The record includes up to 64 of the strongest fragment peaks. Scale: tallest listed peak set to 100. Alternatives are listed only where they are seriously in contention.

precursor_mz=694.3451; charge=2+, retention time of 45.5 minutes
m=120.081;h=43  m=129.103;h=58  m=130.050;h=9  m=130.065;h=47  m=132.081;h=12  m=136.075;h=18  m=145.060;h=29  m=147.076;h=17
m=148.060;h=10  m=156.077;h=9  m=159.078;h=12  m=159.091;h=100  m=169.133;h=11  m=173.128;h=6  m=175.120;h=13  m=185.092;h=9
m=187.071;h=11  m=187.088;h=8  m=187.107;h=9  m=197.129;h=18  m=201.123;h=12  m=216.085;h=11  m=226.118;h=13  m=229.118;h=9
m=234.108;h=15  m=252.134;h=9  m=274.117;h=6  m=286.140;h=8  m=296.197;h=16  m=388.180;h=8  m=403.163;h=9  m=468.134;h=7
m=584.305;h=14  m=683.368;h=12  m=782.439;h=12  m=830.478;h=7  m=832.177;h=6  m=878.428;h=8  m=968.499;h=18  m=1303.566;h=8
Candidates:
  GSDKPVVVGEWSGA - 99%
Modified residues: none | Mass error: -1.7 ppm | Explained intensity: 39% | Observed mass: 1386.676 Da | Specificity: one end was not made by the enzyme
Labelled peaks: 145.060 -> b2, 147.076 -> y2, 159.091 -> imm. W, 234.108 -> y3, 286.140 -> internal VGE, 296.197 -> internal PVV, 388.180 -> b4, 403.163 -> internal EWS, 584.305 -> b6, 683.368 -> b7, 782.439 -> b8, 968.499 -> b10

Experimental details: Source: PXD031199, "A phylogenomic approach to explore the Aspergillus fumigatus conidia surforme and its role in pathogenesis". Recorded for this sample: material: conidial surface peptides (trypsin shaving); medium: potato dextrose agar. Proteolytic enzyme: trypsin. Measurements were performed with Q Exactive HF as the instrument.